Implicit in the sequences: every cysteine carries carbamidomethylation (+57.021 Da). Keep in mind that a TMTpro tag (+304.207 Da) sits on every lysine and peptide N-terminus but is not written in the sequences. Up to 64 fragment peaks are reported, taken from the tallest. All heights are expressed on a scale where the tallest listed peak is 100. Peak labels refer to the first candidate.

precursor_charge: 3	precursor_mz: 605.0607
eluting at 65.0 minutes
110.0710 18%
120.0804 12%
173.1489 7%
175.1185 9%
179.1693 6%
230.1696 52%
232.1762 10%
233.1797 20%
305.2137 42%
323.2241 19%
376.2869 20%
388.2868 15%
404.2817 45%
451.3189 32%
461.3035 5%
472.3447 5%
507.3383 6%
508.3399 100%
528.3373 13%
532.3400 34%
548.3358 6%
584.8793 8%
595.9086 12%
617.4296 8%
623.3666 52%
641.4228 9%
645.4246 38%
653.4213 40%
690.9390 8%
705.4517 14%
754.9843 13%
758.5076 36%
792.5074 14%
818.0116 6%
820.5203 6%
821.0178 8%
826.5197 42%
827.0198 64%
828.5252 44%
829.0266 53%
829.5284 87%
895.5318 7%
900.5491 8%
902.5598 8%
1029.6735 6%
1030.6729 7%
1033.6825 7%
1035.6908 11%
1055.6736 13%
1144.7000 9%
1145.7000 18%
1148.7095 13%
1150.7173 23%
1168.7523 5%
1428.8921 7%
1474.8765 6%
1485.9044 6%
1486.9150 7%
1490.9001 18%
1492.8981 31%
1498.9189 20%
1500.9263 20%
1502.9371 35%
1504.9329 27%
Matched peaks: y1 +K = 451.3189, y2 +G = 508.3399, y3 +N[Deamidated] = 623.3666, y4 +K = 1055.6736, y4^2 = 528.3373, y5 +I = 1168.7523, y5^2 = 584.8793, y6^2 +L = 641.4228, y7^2 +Q = 705.4517, b1 +V = 404.2817, b2 +Q = 532.3400, b3 +L = 645.4246, b4 +I = 758.5076, b5^2 +K = 595.9086, b6^2 +N[Deamidated] = 653.4213, a1 = 376.2869, a3 = 617.4296, tag ion = 305.2137
Suggested sequence: VQLIKN[Deamidated]GK
Reliability: 0.99
Could also be: none
PTMs: deamidation on N6
Elemental formula: C64[13C]21H148N14[15N]6O21
Theoretical neutral mass: 1812.1655 Da
Precursor mass error: -2.9 ppm
Intensity explained: 39%
Backbone bonds with an ion: 7 of 7
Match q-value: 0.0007
From protein: Small ribosomal subunit protein uS12 (RPS23, P62266)
Protein positions: 72-79
Protein's organism: Homo sapiens
Residues the ladder does not order: none

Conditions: organism=Homo sapiens. Peptides were generated by digestion with trypsin. Note that the data were acquired on Orbitrap Exploris 480 with HCD fragmentation.